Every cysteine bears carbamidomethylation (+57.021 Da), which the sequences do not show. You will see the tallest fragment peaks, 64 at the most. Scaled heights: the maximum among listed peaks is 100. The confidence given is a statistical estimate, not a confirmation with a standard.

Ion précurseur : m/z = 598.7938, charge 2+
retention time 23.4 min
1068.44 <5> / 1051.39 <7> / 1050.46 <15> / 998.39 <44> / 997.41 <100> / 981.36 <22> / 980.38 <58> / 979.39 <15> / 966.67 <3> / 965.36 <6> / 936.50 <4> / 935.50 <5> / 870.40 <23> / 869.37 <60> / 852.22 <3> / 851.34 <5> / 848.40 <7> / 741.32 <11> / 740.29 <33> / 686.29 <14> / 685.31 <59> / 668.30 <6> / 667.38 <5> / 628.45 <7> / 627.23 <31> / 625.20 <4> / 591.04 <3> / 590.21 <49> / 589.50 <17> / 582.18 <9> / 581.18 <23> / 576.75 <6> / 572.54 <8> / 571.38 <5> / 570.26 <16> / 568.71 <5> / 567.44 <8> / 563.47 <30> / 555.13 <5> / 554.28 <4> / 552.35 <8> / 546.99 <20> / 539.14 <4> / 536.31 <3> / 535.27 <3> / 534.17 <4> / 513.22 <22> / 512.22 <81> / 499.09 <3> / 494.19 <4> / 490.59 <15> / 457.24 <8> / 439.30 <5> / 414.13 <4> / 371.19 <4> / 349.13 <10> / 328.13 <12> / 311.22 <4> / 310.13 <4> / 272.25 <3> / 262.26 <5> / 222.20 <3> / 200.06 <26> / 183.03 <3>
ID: AKQELDYSDK, 99%
Chemical formula: C51H81N13O20
Monoisotopic mass: 1195.5721 Da
Precursor error: +0.8 ppm
Share of listed intensity explained: 82%
Bond coverage: 9 of 9
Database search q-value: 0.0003
Observed mass: 1195.573 Da
Fragment ions: 183.03 [b2-NH3]; 200.06 [b2]; 310.13 [b3-H2O]; 311.22 [b3-NH3]; 328.13 [b3]; 349.13 [y3]; 439.30 [b4-H2O]; 457.24 [b4]; 494.19 [y4-H2O]; 512.22 [y4]; 513.22 [y4 isotope]; 552.35 [b5-H2O]; 563.47 [y9^2+]; 570.26 [b5]; 571.38 [b5 isotope]; 590.21 [p-H2O^2+]; 627.23 [y5]; 667.38 [b6-H2O]; 668.30 [b6-NH3]; 685.31 [b6]; 686.29 [b6 isotope]; 740.29 [y6]; 741.32 [y6 isotope]; 848.40 [b7]; 851.34 [y7-H2O]; 852.22 [y7-H2O isotope]; 869.37 [y7]; 870.40 [y7 isotope]; 935.50 [b8]; 936.50 [b8 isotope]; 979.39 [y8-H2O]; 980.38 [y8-NH3]; 981.36 [y8-NH3 isotope]; 997.41 [y8]; 998.39 [y8 isotope]; 1050.46 [b9]; 1051.39 [b9 isotope]

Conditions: This sample is of Thermaerobacillus caldiproteolyticus origin. The sample: strain: 1A02591; material: culture supernatant (secretome); medium: casein medium (0.3% casein, 0.2% yeast extract, artificial seawater, pH 7.5); time: 12 h growth at 55°C; extract: TCA/acetone precipitated proteins, trypsin digest; genome: JAEILW000000000. The sample was digested using trypsin. Data were collected with CID fragmentation on LTQ Orbitrap Elite. Fragment m/z values are accurate only to about 0.5.